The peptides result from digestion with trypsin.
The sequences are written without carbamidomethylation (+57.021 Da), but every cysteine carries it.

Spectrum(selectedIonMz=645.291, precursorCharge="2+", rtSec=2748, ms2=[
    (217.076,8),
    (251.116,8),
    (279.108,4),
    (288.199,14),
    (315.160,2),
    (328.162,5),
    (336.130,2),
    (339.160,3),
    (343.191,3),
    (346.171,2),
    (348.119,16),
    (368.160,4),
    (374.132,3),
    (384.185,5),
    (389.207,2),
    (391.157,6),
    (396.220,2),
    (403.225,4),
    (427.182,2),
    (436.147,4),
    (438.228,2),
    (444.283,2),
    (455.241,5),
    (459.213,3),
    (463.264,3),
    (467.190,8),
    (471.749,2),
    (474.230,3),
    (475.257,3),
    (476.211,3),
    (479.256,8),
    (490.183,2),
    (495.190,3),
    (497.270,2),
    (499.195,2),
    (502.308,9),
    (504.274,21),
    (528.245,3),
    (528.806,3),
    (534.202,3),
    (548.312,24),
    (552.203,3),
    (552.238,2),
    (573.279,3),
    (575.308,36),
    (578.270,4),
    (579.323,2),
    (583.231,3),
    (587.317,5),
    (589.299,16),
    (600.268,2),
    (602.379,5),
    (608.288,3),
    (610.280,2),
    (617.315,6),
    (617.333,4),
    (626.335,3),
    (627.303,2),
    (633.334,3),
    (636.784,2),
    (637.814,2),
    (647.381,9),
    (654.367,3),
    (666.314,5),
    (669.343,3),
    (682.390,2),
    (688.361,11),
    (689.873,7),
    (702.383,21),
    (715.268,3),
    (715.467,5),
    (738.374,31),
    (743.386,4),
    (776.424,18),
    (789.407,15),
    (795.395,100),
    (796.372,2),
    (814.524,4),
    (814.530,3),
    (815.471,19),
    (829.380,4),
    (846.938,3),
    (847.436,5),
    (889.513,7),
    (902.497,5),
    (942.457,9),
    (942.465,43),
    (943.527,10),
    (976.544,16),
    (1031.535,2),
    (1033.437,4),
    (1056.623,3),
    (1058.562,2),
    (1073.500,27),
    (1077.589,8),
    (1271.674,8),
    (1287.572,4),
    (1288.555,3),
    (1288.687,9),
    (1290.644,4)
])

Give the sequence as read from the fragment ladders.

Neutral precursor mass: 1288.567 Da, from m/z 645.291 at charge 2+.

For the y series, read from the C-terminus and start from water plus a proton (19.018):
y2 288.199: +269.181 = a gap that fits L/I + R (order open)
y3 403.225: +115.026 = D
y4 504.274: +101.049 = T
y5 575.308: +71.034 = A
y6 738.374: +163.066 = Y
y7 795.395: +57.021 = G
y8 942.465: +147.070 = F
y9 1073.500: +131.035 = M
Spacing between the final y ion and MH+: 216.07 = a gap that fits D + T, or E + S (order open)

b series | from N-terminus | start H+ (1.007):
b2 217.076: +216.069 = a gap that fits D + T, or E + S (order open)
b3 348.119: +131.043 = M
b4 495.190: +147.071 = F
b5 552.203: +57.013 = G
b6 715.268: +163.065 = Y

Sequence with mass gaps: {216.069}MFGYATD{269.181}.

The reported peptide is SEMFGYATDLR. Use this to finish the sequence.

The gap of 216.069 is SE, calculated 216.075.
The gap of 269.181 is LR, calculated 269.185.
Peptide mass: 1288.576 Da (calculated).

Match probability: 99%
Marked peaks: 288.20 y2+, 403.23 y3+, 504.27 y4+, 575.31 y5+, 738.37 y6+, 795.40 y7+, 942.47 y8+, 1073.50 y9+, 217.08 b2+, 348.12 b3+, 495.19 b4+, 552.20 b5+, 715.27 b6+, 528.25 y9-H2O++, 534.20 b5-H2O+, 467.19 a4+, 636.78 precursor-NH3++, 368.16 int(FGY), 499.20 int(MFGY)